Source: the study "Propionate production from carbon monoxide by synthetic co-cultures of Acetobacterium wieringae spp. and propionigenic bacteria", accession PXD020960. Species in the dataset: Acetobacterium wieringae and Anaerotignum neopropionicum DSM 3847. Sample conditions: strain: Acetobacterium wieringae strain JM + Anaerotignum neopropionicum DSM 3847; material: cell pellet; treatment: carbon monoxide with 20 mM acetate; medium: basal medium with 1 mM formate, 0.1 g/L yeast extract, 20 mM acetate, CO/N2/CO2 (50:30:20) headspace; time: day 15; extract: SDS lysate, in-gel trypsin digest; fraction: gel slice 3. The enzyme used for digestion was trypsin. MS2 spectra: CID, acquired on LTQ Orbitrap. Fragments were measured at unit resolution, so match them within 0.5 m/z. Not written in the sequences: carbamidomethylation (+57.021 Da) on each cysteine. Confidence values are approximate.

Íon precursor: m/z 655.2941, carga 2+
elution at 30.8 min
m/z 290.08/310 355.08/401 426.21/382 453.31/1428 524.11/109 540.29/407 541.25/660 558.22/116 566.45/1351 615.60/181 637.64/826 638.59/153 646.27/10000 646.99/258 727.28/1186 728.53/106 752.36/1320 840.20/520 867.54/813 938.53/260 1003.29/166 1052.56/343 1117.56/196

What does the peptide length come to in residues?
Residues: 10.

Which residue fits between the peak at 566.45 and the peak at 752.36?
It works out to 185.91, which fits tryptophan (W) (residue mass 186.08).

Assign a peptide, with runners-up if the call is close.
QENADWLYDR (confidence 99%)

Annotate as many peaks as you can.
290.08 = y2+; 355.08 = b3-NH3+; 426.21 = b4-NH3+; 453.31 = y3+; 540.29 = b5-H2O+; 541.25 = b5-NH3+; 558.22 = b5+; 566.45 = y4+; 646.27 = precursor-H2O++; 727.28 = b6-NH3+; 752.36 = y5+; 867.54 = y6+; 938.53 = y7+; 1052.56 = y8+; 1117.56 = b9-H2O+